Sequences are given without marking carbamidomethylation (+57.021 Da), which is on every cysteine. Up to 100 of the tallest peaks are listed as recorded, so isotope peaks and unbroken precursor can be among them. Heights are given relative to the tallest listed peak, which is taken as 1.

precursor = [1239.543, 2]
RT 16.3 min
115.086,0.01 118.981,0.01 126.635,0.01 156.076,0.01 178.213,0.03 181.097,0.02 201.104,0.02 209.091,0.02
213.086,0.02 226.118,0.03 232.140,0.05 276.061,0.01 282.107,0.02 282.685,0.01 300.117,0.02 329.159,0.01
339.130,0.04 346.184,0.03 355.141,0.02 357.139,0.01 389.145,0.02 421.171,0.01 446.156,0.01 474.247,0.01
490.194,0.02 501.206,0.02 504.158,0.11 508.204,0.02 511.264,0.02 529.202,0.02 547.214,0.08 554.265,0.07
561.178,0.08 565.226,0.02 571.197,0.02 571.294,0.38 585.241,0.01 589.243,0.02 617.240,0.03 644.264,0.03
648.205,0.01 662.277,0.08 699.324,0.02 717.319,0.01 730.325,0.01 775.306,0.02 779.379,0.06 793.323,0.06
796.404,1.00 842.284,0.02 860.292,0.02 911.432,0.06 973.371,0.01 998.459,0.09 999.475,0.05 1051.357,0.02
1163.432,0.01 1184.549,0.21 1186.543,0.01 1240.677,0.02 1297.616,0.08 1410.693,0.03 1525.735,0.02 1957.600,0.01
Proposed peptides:
#1 (pyro)-QPPDSGPMCDLLWSDPQPQNGR | 99%
Modified residues: cyclisation to pyroglutamate on the N-terminus
Chemical formula: C105H156N30O36S2
Cleavages seen: 16 of 21
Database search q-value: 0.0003
Order not shown by the fragments: Q1-P2, P3-D4, D10-L11, P16-Q17, G21-R22
Assigned peaks: 232.14 is y(2)+; 346.18 is y(3)+; 474.25 is y(4)+; 571.29 is y(5)+; 796.40 is y(7)+; 911.43 is y(8)+; 998.46 is y(9)+; 1184.55 is y(10)+; 1297.62 is y(11)+; 1525.74 is y(13)+; 209.09 is b(2)+; 421.17 is b(4)+; 508.20 is b(5)+; 565.23 is b(6)+; 662.28 is b(7)+; 793.32 is b(8)+; 329.16 is y(3)-NH3+; 554.27 is y(5)-NH3+; 779.38 is y(7)-NH3+; 490.19 is b(5)-H2O+; 547.21 is b(6)-H2O+; 644.26 is b(7)-H2O+; 775.31 is b(8)-H2O+; 1051.36 is b(10)-NH3+; 181.10 is a(2)+; 213.09 is int PD; 226.12 is int PQ; 282.11 is int PDS-H2O; 300.12 is int PDS; 357.14 is int PDSG; 389.15 is int WSD; 504.16 is int PMCD; 617.24 is int PMCDL; 730.33 is int PMCDLL

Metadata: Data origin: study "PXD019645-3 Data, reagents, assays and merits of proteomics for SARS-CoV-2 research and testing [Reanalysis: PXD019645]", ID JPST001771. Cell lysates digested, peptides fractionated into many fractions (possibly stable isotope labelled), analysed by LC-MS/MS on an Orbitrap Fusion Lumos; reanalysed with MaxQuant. The sample: material: cells. Enzyme: trypsin. Recorded on Orbitrap Fusion Lumos.